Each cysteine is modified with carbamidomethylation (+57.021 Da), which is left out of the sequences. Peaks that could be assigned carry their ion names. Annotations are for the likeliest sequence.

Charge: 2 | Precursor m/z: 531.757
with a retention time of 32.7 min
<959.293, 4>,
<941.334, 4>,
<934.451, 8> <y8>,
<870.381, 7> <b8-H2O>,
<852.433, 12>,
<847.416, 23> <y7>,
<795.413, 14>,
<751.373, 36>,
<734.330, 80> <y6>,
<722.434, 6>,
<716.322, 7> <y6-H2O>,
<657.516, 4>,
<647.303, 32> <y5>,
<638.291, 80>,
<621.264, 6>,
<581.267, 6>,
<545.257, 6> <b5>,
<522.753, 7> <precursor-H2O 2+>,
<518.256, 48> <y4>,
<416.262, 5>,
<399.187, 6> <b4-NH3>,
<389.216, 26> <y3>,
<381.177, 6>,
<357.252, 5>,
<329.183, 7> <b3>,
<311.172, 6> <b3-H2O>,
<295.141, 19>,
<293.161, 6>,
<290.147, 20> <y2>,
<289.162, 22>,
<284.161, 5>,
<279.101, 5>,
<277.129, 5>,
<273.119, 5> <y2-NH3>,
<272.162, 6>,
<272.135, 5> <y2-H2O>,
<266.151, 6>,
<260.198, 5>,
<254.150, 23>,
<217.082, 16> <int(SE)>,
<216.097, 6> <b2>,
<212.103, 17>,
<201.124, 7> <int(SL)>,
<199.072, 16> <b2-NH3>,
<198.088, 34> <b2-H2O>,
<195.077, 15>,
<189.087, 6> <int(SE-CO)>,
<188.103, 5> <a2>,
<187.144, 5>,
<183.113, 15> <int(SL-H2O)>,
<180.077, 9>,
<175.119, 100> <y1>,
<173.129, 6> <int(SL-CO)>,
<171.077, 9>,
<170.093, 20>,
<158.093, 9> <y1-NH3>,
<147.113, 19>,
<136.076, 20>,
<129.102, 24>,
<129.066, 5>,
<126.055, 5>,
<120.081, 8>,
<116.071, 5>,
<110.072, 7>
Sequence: QSLSEEVDR, probability 99%
Mods: none
Formula: C42H71N13O19
Explained intensity: 53%
Bond coverage: 8 of 8
Protein match: Serologically defined colon cancer antigen 8 (SDCCAG8, Q86SQ7)
Observed mass: 1061.499 Da

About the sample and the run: Sample organism: Homo sapiens. Digest: trypsin. Fragmentation by HCD.